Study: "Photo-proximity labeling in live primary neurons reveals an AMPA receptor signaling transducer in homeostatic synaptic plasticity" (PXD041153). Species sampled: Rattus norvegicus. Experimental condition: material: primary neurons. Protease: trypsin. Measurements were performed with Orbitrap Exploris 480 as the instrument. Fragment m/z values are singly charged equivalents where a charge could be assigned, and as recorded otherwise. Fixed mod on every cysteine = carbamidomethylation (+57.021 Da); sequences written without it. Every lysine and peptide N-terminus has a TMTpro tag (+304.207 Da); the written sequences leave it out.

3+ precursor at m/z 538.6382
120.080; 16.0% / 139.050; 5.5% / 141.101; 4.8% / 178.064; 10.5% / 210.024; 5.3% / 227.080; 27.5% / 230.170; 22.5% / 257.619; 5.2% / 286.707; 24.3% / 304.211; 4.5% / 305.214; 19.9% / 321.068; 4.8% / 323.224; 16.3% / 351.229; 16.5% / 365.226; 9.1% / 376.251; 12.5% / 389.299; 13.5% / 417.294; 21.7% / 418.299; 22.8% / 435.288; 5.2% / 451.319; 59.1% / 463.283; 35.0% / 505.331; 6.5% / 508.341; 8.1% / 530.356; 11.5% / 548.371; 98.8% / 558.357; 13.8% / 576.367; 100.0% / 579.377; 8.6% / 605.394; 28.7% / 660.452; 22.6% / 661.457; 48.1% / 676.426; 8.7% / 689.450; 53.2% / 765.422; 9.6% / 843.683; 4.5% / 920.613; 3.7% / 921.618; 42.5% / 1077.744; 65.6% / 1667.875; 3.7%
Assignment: ASLLCCGPK - 99%
Modifications: only the fixed ones
Elemental formula: C57[13C]14H122N14[15N]4O19S2
Share of listed intensity explained: 54%
Bonds covered: 8 of 8
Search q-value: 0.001
Source protein: Ribonuclease K (Rnasek, D3ZIM6)
Observed mass: 1612.893 Da
Residues the ladder does not order: none
Marked peaks:
m/z 451.319: y1+
m/z 548.371: y2+
m/z 605.394: y3+
m/z 765.422: y4+
m/z 376.251: b1+
m/z 463.283: b2+
m/z 576.367: b3+
m/z 689.450: b4+
m/z 558.357: b3-H2O+
m/z 435.288: a2+
m/z 661.457: a4+
m/z 321.068: internal-CC
m/z 305.214: whole tag